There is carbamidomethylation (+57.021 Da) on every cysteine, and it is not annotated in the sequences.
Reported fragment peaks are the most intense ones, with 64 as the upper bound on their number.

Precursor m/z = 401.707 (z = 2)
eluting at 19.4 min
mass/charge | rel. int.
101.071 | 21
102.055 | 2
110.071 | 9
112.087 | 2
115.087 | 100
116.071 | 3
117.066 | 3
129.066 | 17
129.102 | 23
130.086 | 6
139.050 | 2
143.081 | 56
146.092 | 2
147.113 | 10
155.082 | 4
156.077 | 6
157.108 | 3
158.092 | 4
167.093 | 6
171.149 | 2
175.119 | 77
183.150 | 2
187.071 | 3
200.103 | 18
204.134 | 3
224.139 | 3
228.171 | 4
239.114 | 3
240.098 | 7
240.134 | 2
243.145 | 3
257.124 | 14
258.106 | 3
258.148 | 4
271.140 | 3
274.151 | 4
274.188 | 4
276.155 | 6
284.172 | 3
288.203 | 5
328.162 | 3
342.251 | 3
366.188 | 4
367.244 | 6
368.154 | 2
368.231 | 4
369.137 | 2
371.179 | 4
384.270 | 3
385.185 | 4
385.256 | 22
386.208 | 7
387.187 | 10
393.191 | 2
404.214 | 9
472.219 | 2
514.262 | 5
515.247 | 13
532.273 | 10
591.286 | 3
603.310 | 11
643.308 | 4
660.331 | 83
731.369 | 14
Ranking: {"AAGAQQEK": "99%"}
Modifications: none
Share of listed intensity explained: 68%
Cleavages seen: 7 of 7
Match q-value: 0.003
Source protein: Cystatin-M (CST6, Q15828)
Observed mass: 801.399 Da
Cleavage: one end was not made by the enzyme
What each peak is: 101.071: imm Q; 102.055: imm E; 115.087: a2; 129.066: int AG; 129.102: y1-H2O; 130.086: y1-NH3; 143.081: b2; 147.113: y1; 200.103: b3; 243.145: a4; 257.124: int QQ; 258.148: y2-H2O; 271.140: b4; 276.155: y2; 328.162: int AQQ; 366.188: y7++; 385.185: int GAQQ; 386.208: y3-H2O; 387.187: y3-NH3; 393.191: p-NH3++; 404.214: y3; 514.262: y4-H2O; 515.247: y4-NH3; 532.273: y4; 603.310: y5; 643.308: y6-NH3; 660.331: y6; 731.369: y7

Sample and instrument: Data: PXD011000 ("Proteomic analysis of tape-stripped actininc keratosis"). This sample is of Homo sapiens origin. Sample conditions: material: skin stratum corneum (tape strip); clinical group: normal skin. The digest was prepared with trypsin. Fragmentation by HCD; spectra measured on Q Exactive.